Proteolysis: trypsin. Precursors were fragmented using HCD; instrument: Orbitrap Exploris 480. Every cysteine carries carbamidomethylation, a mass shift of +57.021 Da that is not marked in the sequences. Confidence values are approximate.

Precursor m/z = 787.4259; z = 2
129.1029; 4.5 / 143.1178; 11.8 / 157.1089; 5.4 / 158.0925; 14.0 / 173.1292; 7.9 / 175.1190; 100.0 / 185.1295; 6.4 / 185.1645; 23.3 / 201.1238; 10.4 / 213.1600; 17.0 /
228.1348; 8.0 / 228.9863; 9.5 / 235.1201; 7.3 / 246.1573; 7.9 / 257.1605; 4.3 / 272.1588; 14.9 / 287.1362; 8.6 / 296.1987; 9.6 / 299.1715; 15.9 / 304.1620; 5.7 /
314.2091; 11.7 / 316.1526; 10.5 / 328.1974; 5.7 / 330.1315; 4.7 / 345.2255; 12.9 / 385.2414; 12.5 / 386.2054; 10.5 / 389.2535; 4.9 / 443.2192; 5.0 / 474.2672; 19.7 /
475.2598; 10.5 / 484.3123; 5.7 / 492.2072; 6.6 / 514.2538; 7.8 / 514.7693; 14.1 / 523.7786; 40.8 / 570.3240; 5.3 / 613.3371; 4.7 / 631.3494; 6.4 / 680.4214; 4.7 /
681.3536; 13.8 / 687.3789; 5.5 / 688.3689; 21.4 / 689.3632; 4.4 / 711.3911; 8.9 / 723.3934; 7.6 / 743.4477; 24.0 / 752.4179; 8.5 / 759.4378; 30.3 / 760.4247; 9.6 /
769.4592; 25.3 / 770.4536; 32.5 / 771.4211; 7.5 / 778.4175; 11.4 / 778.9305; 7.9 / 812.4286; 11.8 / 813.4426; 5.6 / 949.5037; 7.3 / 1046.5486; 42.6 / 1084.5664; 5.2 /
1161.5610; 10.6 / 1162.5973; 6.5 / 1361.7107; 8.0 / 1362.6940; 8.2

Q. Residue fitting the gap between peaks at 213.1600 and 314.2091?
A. The gap amounts to 101.0491; the matching residue is threonine (T) at residue mass 101.0477.

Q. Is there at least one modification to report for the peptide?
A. No.

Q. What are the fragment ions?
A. 175.1190 = y1, 389.2535 = y3, 711.3911 = y6, 812.4286 = y7, 949.5037 = y8, 475.2598 = y8^2, 1046.5486 = y9, 523.7786 = y9^2, 1161.5610 = y10, 1361.7107 = y12, 681.3536 = y12^2, 213.1600 = b2, 314.2091 = b3, 157.1089 = y1-18, 158.0925 = y1-17, 514.7693 = y9-18^2, 296.1987 = b3-18, 185.1645 = a2, 778.4175 = precursor-18^2, 173.1292 = internal-TV-28, 185.1295 = internal-AL, 201.1238 = internal-TV, 235.1201 = internal-PH, 299.1715 = internal-NAL, 316.1526 = internal-TVD

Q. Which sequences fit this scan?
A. VITVDPHTHNALTR, probability 0.99

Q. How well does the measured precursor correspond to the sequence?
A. The error is 0.0 ppm, given a calculated m/z of 787.4259.

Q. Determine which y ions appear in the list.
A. y1, y3, y6, y7, y8, y9, y10 and y12.

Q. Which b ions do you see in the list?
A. b2 and b3.